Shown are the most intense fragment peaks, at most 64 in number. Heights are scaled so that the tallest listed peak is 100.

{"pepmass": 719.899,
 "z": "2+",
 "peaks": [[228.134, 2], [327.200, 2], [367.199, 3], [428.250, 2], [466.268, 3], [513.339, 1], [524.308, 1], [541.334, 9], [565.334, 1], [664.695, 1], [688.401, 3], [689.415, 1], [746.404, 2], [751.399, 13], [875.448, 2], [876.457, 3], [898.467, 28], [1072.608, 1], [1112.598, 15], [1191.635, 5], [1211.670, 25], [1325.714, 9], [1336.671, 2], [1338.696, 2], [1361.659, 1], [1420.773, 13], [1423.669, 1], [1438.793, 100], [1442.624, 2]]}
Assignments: 367.199 y3, 466.268 y4, 565.334 y5, 751.399 y7, 898.467 y8, 1112.598 y9, 1211.670 y10, 1325.714 y11, 228.134 b2, 327.200 b3, 541.334 b4, 688.401 b5, 1072.608 b9, 524.308 b4-NH3, 513.339 a4, 1438.793 parent, 428.250 NVK[+86.0368] internal
Sequence: INVK[+86.0368]FDAVVGYK (good)
Modifications: hydroxyisobutyrylation on K4
Calculated monoisotopic mass: 1437.7868 Da
Intensity explained: 86%
Backbone bonds with an ion: 8 of 11
Organism: Mus musculus

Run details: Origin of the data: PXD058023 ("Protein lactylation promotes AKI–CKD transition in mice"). The analysed material came from Mus musculus. The sample: material: kidney. The protease here was trypsin. The mass spectrometer was timsTOF Pro. Where isotope peaks gave a fragment's charge, it was converted to its singly charged m/z.